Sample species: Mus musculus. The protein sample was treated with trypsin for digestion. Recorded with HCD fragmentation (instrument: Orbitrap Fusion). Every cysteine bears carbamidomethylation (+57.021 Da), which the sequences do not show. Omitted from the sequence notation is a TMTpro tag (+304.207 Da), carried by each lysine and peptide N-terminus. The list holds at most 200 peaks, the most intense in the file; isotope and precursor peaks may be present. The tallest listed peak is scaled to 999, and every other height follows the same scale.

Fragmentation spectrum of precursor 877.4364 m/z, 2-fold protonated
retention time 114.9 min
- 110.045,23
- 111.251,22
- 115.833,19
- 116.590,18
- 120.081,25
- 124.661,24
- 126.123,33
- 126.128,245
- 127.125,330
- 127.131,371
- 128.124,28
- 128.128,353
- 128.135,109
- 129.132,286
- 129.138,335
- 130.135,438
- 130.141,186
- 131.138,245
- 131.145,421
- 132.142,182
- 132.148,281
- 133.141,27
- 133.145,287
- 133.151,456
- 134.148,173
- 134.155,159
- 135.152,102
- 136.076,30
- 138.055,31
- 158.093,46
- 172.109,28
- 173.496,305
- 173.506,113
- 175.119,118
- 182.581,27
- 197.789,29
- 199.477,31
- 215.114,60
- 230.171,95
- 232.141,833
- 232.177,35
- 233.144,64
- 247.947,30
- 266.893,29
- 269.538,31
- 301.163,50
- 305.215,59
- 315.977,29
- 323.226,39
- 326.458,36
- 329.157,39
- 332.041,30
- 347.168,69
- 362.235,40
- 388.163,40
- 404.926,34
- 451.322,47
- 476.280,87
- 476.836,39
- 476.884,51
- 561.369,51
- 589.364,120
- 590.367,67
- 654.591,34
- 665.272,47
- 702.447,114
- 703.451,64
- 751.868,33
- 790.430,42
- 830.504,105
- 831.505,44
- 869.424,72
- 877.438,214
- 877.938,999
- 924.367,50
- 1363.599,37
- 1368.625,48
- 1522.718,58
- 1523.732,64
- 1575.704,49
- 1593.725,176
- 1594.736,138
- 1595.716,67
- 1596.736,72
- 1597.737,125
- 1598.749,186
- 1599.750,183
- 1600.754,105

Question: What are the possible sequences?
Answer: GNLLQCVCTGN(+0.98)GR
Assignment confidence: firm, 99%

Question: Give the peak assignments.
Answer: y1 (175.119), y2 (232.141), y3 (347.168), y6 (665.272), y8 (924.367), b1 (362.235), b2 (476.280), b3 (589.364), b4 (702.447), b5 (830.504), b11 (1522.718), y1-NH3 (158.093), y2-NH3 (215.114), y3-H2O (329.157), a3 (561.369), prec++ (877.438), QCV internal (388.163), whole tag (305.215), reporter (126.123), reporter (126.128), reporter (127.125), reporter (127.131), reporter (128.124), reporter (128.128), reporter (128.135), reporter (129.132), reporter (129.138), reporter (130.135), reporter (130.141), reporter (131.138), reporter (131.145), reporter (132.142), reporter (132.148), reporter (133.141), reporter (133.145), reporter (133.151), reporter (134.148), reporter (134.155), reporter (135.152), y2 isotope (233.144), b3 isotope (590.367), b4 isotope (703.451), b5 isotope (831.505), b11 isotope (1523.732)

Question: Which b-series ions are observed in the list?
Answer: b1, b2, b3, b4, b5 and b11.